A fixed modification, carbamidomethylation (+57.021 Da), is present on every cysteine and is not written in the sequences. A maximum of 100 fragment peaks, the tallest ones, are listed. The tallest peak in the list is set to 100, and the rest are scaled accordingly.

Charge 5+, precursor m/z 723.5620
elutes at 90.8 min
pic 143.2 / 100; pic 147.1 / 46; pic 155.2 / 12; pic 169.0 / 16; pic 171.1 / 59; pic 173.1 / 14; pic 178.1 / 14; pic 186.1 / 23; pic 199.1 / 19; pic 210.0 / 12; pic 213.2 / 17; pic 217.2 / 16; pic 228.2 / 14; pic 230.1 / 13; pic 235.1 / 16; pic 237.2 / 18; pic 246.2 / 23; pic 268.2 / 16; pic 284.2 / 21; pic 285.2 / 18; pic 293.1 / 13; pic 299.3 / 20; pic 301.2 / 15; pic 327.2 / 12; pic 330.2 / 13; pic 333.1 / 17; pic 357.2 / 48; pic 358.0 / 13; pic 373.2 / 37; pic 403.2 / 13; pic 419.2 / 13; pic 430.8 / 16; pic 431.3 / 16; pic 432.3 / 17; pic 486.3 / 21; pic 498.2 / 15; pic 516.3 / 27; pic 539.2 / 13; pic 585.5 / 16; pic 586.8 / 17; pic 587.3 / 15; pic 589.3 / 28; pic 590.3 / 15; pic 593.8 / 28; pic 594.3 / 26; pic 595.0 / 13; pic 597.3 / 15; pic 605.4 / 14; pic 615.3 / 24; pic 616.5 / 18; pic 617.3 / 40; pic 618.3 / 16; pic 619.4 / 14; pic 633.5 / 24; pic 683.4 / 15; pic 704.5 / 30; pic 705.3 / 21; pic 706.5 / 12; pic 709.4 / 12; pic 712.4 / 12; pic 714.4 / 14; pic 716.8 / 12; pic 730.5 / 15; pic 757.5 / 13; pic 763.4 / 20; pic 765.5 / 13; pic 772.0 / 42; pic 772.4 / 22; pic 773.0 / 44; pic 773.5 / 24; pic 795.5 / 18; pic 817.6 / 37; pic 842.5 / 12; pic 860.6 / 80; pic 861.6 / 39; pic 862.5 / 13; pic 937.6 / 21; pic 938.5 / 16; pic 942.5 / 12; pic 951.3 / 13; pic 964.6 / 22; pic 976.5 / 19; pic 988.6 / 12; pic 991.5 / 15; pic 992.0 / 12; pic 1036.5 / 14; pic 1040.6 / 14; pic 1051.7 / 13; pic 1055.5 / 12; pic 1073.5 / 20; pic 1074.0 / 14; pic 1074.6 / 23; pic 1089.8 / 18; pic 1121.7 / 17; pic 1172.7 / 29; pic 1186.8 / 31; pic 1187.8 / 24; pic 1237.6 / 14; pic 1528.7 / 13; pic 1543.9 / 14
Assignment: GLLGQFFHPFDFQVSDVHPGSDPTKPDATMVVK
Reliability: 90%
PTMs: none
Calculated mass: 3612.7711 Da
Precursor mass error: +0.7 ppm
Matched intensity: 31%
Bonds covered: 11 of 32
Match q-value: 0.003
Measured neutral mass: 3612.774 Da
Ion assignments: {"a2": 143.2, "y1": 147.1, "b2": 171.1, "y2-H2O": 228.2, "y2": 246.2, "b3": 284.2, "y17^3+ or y11^2+": 593.8, "y7 or b7": 763.4, "b21^3+ or y15^2+": 772.0, "b14^2+": 817.6, "y8-H2O or b23^3+": 842.5, "y8": 860.6, "y8 M+1": 861.6, "y26^3+ or b26^3+": 951.3, "y9": 988.6, "b18^2+": 1036.5, "y20^2+": 1040.6, "y10": 1089.8, "y11": 1186.8, "y11 M+1": 1187.8}

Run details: Cleaved with trypsin. The fragments were produced by HCD. Fragment m/z values are accurate only to about 0.5.